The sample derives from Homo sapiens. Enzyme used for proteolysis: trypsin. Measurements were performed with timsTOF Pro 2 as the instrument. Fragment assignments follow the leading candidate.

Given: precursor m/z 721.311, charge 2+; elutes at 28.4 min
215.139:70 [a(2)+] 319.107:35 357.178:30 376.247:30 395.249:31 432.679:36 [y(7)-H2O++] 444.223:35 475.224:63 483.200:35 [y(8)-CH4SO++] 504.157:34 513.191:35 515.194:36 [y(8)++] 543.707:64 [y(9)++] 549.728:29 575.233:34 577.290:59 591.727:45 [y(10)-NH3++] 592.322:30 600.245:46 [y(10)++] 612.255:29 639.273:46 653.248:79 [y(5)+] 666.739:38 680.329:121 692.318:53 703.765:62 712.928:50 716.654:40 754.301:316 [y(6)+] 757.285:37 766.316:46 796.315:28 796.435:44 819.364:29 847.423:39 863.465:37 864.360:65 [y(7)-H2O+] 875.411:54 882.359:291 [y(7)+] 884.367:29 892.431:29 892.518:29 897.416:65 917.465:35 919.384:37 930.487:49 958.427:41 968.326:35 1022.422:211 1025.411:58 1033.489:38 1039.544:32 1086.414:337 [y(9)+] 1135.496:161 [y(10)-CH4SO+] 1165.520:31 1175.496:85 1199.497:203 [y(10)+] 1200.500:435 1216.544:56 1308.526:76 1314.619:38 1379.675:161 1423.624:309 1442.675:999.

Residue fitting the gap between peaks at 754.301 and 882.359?
The step is 128.058; glutamine (Q) has residue mass 128.059 and matches it.

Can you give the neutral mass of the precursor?
Mass (neutral) 1440.607 Da, computed as (m/z − 1.00728) × 2.

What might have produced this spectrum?
EILGM[+15.9949]QTSEM[+15.9949]DR
Match confidence: 0.99

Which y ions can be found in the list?
y5, y6, y7, y8, y9 and y10.

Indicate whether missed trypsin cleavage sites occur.
Zero.